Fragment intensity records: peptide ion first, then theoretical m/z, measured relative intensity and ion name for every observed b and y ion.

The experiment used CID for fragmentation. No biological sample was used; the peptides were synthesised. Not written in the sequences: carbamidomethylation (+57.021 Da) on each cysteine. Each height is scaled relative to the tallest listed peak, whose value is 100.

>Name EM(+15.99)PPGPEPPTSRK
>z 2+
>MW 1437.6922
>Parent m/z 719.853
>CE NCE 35
1. 277.0853 ... 1 <b2>
2. 303.2139 ... 1 <y2>
3. 343.2032 ... 1 <y6^2>
4. 374.1380 ... 1 <b3>
5. 390.2459 ... 1 <y3>
6. 456.2509 ... 1 <y8^2>
7. 471.1908 ... 1 <b4>
8. 484.7616 ... 1 <y9^2>
9. 491.2936 ... 1 <y4>
10. 528.2123 ... 1 <b5>
11. 533.2880 ... 1 <y10^2>
12. 581.8144 ... 100 <y11^2>
13. 588.3464 ... 1 <y5>
14. 625.2650 ... 1 <b6>
15. 646.8006 ... 1 <b12^2>
16. 655.3321 ... 10 <y12^2>
17. 685.3992 ... 17 <y6>
18. 754.3076 ... 3 <b7>
19. 814.4418 ... 1 <y7>
20. 851.3604 ... 1 <b8>
21. 911.4945 ... 2 <y8>
22. 948.4131 ... 1 <b9>
23. 968.5160 ... 1 <y9>
24. 1049.4608 ... 1 <b10>
25. 1065.5687 ... 3 <y10>
26. 1136.4928 ... 1 <b11>
27. 1162.6215 ... 7 <y11>
28. 1292.5940 ... 1 <b12>
29. 1309.6569 ... 1 <y12>

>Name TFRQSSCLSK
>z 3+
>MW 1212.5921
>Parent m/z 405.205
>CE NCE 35
1. 147.1128 ... 7 <y1>
2. 174.1181 ... 1 <y3^2>
3. 203.1159 ... 2 <b3^2>
4. 234.1448 ... 7 <y2>
5. 249.1234 ... 12 <b2>
6. 254.1334 ... 5 <y4^2>
7. 267.1452 ... 5 <b4^2>
8. 310.6612 ... 8 <b5^2>
9. 341.1654 ... 12 <y6^2>
10. 347.2289 ... 14 <y3>
11. 354.1772 ... 4 <b6^2>
12. 405.1947 ... 2 <y7^2>
13. 405.2245 ... 2 <b3>
14. 434.1925 ... 3 <b7^2>
15. 483.2453 ... 100 <y8^2>
16. 507.2596 ... 29 <y4>
17. 534.2505 ... 9 <b9^2>
18. 556.7795 ... 42 <y9^2>
19. 594.2916 ... 11 <y5>
20. 620.3151 ... 2 <b5>
21. 681.3236 ... 5 <y6>
22. 707.3471 ... 3 <b6>
23. 867.3777 ... 1 <b7>

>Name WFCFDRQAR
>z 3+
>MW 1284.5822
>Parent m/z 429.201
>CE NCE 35
1. 175.1190 ... 2 <y1>
2. 246.1561 ... 5 <y2>
3. 265.6615 ... 13 <y4^2>
4. 323.1750 ... 1 <y5^2>
5. 334.1550 ... 10 <b2>
6. 374.2146 ... 12 <y3>
7. 396.7092 ... 15 <y6^2>
8. 456.6947 ... 1 <b6^2>
9. 476.7245 ... 97 <y7^2>
10. 494.1856 ... 1 <b3>
11. 520.7240 ... 1 <b7^2>
12. 530.3157 ... 1 <y4>
13. 550.2587 ... 100 <y8^2>
14. 556.2426 ... 1 <b8^2>
15. 641.2541 ... 1 <b4>
16. 756.2810 ... 1 <b5>
17. 912.3821 ... 1 <b6>

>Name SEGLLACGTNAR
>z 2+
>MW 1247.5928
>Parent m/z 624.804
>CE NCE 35
1. 175.1190 ... 1 <y1>
2. 217.0819 ... 8 <b2>
3. 246.1561 ... 4 <y2>
4. 274.1034 ... 18 <b3>
5. 339.6530 ... 1 <y6^2>
6. 360.1990 ... 11 <y3>
7. 375.1716 ... 1 <y7^2>
8. 387.1874 ... 17 <b4>
9. 431.7136 ... 3 <y8^2>
10. 461.2467 ... 9 <y4>
11. 488.2556 ... 12 <y9^2>
12. 500.2715 ... 26 <b5>
13. 516.7664 ... 20 <y10^2>
14. 518.2681 ... 39 <y5>
15. 571.3086 ... 24 <b6>
16. 581.2877 ... 4 <y11^2>
17. 678.2988 ... 72 <y6>
18. 731.3392 ... 15 <b7>
19. 749.3359 ... 100 <y7>
20. 788.3607 ... 4 <b8>
21. 862.4200 ... 63 <y8>
22. 889.4084 ... 6 <b9>
23. 975.5040 ... 4 <y9>
24. 1003.4513 ... 4 <b10>
25. 1032.5255 ... 10 <y10>
26. 1074.4884 ... 5 <b11>